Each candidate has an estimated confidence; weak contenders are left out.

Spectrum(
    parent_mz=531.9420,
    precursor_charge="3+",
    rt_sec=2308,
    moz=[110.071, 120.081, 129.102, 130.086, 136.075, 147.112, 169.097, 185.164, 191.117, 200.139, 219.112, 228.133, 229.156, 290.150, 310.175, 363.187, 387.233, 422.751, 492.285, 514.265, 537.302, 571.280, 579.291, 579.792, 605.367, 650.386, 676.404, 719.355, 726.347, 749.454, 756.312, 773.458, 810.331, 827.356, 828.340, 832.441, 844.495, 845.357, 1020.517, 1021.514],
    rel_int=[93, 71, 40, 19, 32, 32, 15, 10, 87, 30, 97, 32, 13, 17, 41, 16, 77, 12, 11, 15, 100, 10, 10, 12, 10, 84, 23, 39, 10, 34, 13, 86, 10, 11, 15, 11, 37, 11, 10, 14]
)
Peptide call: NLNTDESAVLGAVYK, probability 0.90
Formula: C69H112N18O25 | Calculated mass: 1592.8046 Da | Precursor error: -0.3 ppm | Explained intensity: 38% | Cleavages seen: 6 of 14 | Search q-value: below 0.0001 | Taxon: Nezara viridula | Neutral mass: 1592.804 Da
Peak assignments: {"129.102": "y1-H2O", "130.086": "y1-NH3", "136.075": "imm(Y)", "147.112": "y1", "200.139": "a2", "228.133": "b2", "310.175": "y2", "537.302": "y5", "650.386": "y6", "749.454": "y7", "756.312": "b7-H2O", "827.356": "b8-H2O", "828.340": "b8-NH3", "845.357": "b8"}
Apparently also in the isolation window: KYSHYDLIHMIGGIESEK [z=4] - y3 363.187, y7 719.355, y8 832.441, b8 1020.517

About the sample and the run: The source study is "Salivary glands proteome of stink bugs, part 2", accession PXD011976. The specimen is from Nezara viridula. Salivary glands from four mature females dissected, crushed and sonicated in extraction buffer; reduced, alkylated, cleaned up with a 2D Clean-Up Kit, digested in solution with trypsin; LC-MS/MS on Q Exactive Plus, positive ion mode. Sample details: material: salivary glands; sex and stage: mature female; extract: soluble protein extract, trypsin digest. Peptides were produced with trypsin as the protease. Which instrument? Q Exactive Plus.